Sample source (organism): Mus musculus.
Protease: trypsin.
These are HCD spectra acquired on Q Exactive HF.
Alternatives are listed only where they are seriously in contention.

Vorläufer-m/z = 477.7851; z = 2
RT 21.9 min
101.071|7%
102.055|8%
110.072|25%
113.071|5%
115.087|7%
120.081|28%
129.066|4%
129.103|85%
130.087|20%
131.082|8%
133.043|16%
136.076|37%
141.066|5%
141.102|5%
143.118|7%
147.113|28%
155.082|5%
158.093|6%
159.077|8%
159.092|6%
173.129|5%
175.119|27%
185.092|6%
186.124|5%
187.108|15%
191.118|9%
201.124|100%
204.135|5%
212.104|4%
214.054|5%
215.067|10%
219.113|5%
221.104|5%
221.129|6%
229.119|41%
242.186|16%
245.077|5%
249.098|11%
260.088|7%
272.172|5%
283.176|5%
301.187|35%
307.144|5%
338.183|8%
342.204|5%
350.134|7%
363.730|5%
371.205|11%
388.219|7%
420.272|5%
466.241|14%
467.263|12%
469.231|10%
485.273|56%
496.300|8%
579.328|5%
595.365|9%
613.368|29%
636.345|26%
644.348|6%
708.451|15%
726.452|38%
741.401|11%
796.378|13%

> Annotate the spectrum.
y1-H2O (129.10), y1-NH3 (130.09), y1 (147.11), internal PG (155.08), internal PS (185.09), y2-H2O (186.12), y2-NH3 (187.11), a2 (201.12), y2 (204.14), b2 (229.12), internal LK (242.19), y3-H2O (283.18), y3 (301.19), b3 (342.20), y7++ (363.73), y4 (388.22), y8++ (420.27), y5-H2O (467.26), y5 (485.27), y6 (613.37), y7 (726.45)

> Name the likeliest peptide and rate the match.
DILKPSPGK (99%)